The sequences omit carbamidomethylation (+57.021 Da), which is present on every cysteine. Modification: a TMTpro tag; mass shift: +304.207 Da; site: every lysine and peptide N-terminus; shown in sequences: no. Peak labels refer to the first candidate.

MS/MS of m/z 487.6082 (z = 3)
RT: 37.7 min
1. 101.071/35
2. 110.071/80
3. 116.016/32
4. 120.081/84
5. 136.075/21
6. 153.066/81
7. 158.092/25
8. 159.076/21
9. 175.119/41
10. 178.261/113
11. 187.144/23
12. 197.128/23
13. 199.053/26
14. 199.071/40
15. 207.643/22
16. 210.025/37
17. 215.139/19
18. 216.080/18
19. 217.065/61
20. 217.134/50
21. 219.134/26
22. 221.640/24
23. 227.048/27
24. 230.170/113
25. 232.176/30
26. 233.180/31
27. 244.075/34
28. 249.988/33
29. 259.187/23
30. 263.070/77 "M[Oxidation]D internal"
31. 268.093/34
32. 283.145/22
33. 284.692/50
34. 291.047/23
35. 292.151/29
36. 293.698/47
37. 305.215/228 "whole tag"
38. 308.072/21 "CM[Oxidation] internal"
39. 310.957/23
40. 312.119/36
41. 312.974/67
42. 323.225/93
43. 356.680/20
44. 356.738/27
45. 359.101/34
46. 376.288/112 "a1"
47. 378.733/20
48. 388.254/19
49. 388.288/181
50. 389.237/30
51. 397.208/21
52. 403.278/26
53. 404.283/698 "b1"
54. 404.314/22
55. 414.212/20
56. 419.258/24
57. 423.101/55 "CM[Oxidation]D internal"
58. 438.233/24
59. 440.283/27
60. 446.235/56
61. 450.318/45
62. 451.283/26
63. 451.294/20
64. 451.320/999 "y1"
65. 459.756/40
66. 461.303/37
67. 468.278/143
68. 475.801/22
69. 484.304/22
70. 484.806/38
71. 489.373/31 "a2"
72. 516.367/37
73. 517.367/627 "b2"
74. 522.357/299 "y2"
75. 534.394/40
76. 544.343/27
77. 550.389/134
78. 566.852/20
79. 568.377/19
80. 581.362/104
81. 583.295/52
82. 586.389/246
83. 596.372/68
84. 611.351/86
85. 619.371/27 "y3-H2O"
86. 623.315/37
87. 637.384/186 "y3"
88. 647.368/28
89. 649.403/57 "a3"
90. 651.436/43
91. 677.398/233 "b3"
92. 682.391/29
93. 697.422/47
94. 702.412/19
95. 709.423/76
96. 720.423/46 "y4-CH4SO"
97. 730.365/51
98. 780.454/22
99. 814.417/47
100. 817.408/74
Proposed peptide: VLCM[Oxidation]DAK
Match confidence: firm
Other candidates: none
Chemical formula: C50[13C]14H111N11[15N]4O18S2
Bond coverage: 6 of 6
Source protein: Succinate--CoA ligase [ADP-forming] subunit beta, mitochondrial (Sucla2, Q9Z2I9)
Location: 268-274
Organism: Mus musculus
Precursor neutral mass: 1459.803 Da

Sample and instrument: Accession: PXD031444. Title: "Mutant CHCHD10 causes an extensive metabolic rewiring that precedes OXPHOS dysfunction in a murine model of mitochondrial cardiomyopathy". The origin of the sample is Mus musculus. The sample: material: heart. Proteins were digested with trypsin. MS2 spectra: HCD, acquired on Orbitrap Fusion Lumos.